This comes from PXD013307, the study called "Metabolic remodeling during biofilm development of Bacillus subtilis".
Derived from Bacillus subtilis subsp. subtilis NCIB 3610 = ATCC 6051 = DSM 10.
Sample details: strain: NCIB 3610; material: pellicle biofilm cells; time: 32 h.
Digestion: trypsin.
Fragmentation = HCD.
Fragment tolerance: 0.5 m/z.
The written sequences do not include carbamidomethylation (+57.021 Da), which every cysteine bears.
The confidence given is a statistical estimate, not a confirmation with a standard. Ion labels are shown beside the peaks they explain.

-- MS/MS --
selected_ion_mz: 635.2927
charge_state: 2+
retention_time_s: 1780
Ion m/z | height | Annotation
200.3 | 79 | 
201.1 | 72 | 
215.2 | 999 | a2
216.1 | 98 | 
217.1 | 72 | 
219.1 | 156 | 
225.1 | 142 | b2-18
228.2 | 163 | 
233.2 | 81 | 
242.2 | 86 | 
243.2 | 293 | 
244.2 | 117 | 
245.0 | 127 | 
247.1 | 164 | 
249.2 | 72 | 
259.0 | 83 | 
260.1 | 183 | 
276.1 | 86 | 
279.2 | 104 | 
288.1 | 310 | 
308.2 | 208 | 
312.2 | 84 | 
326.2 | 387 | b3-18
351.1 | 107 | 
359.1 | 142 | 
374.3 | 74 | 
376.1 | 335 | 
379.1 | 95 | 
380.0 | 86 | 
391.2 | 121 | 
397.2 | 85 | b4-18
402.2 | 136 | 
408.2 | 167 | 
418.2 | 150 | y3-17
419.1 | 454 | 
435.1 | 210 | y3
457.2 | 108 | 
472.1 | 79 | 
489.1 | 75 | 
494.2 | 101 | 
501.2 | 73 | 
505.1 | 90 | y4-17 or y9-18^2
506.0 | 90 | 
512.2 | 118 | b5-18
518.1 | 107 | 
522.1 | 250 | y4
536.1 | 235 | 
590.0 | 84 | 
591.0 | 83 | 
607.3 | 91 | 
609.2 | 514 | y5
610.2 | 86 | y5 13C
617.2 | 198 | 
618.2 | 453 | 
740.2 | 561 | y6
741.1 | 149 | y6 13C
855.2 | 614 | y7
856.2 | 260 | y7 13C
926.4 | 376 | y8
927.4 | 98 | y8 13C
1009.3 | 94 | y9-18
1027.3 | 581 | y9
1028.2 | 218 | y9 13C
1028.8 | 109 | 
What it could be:
1. EITADMSSPYR (confidence 0.99)
Modifications: none
Monoisotopic mass: 1268.5707 Da
Mass error: +0.1 ppm
Backbone bonds with an ion: 7 of 10
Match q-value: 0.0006
Neutral mass: 1268.571 Da
Residues whose order the peaks leave open: E1-I2, P9-R11